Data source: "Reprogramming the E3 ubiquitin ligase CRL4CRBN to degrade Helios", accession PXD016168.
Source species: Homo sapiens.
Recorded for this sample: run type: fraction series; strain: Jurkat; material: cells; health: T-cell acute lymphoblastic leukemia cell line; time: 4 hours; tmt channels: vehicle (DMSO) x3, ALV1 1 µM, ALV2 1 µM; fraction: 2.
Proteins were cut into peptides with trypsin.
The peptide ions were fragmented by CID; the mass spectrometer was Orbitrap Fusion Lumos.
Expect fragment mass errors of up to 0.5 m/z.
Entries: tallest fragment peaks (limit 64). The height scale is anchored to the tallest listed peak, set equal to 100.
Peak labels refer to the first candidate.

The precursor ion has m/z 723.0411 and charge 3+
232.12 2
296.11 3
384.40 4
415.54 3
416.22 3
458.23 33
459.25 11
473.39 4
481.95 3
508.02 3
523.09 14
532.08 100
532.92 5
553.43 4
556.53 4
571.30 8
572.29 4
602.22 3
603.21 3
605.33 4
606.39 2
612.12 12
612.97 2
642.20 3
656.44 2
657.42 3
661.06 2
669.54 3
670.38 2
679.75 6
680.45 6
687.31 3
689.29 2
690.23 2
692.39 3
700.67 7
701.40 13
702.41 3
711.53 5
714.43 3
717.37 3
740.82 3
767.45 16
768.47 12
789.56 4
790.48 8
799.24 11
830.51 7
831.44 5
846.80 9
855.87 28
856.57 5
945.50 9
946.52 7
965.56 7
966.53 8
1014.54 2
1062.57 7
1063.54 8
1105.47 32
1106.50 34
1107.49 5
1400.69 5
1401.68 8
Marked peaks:
mz,ion
232.12,y_2 +GR
458.23,y_4 +PE
571.30,y_5 +L
767.45,y_7 +PV
384.40,y_7(2+)
965.56,y_9 +PT
1062.57,y_10 +P
532.08,y_10(2+)
612.12,y_11(2+) +C(cam)
669.54,y_12(2+) +D
830.51,b_5
945.50,b_6 +D
1105.47,b_7 +C(cam)
1400.69,b_10 +PPT
799.24,b_12(2+) +PV
855.87,b_13(2+) +L
846.80,b_13-H2O(2+) or b_13-NH3(2+)
459.25,y_4+i
572.29,y_5+i
Top hit: (tmt)-TEAWLDC(cam)PPTPVLPEGR
How sure: 0.99
Modifications: a TMT 6/10/11-plex tag on the N-terminus and carbamidomethylation on C7; Elemental formula: C94[13C]4H152N23[15N]O29S; Monoisotopic mass: 2166.0982 Da; Mass error: +1.5 ppm; Bonds covered: 8 of 16; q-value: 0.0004; Source protein: Kelch domain-containing protein 3 (KLHDC3, Q9BQ90); Residues: 223-239; Species: Homo sapiens